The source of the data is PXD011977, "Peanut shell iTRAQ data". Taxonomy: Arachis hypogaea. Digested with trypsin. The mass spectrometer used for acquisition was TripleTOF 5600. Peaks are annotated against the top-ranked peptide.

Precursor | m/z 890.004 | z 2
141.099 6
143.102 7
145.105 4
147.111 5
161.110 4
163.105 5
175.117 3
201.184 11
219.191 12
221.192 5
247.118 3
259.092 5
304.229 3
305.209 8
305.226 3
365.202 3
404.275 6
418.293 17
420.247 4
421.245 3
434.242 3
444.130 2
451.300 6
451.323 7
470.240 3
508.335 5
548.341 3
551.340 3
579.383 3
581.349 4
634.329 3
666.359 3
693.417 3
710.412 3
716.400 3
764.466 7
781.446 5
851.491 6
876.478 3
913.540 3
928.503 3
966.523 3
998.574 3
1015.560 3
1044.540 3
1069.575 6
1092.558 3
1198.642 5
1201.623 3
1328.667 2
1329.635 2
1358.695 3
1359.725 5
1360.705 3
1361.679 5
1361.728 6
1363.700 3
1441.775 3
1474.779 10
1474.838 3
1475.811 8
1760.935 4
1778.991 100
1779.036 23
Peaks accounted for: 451.323 -> y1 +K(itraq8), 508.335 -> y2 +G, 579.383 -> y3 +A, 693.417 -> y4 +N, 764.466 -> y5 +A, 851.491 -> y6 +S, 998.574 -> y7 +F, 1069.575 -> y8 +A, 1198.642 -> y9 +E, 1361.679 -> y10 +Y, 418.293 -> b1 +(itraq8)-L, 581.349 -> b2 +Y, 710.412 -> b3 +E, 781.446 -> b4 +A, 928.503 -> b5 +F, 1015.560 -> b6 +S, 1328.667 -> b10, 1778.991 -> precursor
ID: (itraq8)-LYEAFSANAGK(itraq8)
Confidence: 99%
Mods: an iTRAQ 8-plex tag on the N-terminus and an iTRAQ 8-plex tag on K11 | Elemental formula: C67[13C]14H127N19[15N]2O23 | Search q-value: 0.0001 | Neutral mass: 1777.993 Da | Order not fixed by the main ion series: none